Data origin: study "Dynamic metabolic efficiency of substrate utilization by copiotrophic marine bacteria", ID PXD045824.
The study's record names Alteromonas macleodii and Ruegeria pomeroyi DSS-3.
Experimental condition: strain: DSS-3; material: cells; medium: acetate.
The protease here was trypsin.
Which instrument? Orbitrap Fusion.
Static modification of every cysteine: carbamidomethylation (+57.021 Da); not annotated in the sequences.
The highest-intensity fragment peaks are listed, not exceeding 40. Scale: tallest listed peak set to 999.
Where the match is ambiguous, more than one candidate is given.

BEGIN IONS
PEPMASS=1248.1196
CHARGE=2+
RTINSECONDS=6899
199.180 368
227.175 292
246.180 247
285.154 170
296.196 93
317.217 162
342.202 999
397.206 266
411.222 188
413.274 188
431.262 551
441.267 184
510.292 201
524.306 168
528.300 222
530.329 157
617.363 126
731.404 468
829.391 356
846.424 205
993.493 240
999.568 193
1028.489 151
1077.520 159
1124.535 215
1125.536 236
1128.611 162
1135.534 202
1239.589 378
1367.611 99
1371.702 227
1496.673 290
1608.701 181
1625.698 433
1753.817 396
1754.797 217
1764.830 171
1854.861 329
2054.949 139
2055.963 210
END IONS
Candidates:
  IIDVSLTKEEQDMFDNSVNAVK	99%
Modifications: none | Elemental formula: C107H175N27O39S | Theoretical neutral mass: 2494.2261 Da | Cleavages seen: 19 of 21 | Protein's organism: Ruegeria pomeroyi | Stretches of unproven order: V21-K22
What each peak is:
199.180: a2
227.175: b2
246.180: y2
285.154: int VNA
317.217: y3
342.202: b3
413.274: a4
431.262: y4
441.267: b4
510.292: b5-H2O
528.300: b5
530.329: y5
617.363: y6
731.404: y7
829.391: y8-NH3
846.424: y8
993.493: y9
999.568: b9
1077.520: y19++
1124.535: y10
1125.536: b20++
1128.611: b10
1239.589: y11
1367.611: y12
1371.702: b12
1496.673: y13
1608.701: y14-NH3
1625.698: y14
1753.817: y15
1764.830: b15
1854.861: y16
2054.949: y18
2055.963: y18 isotope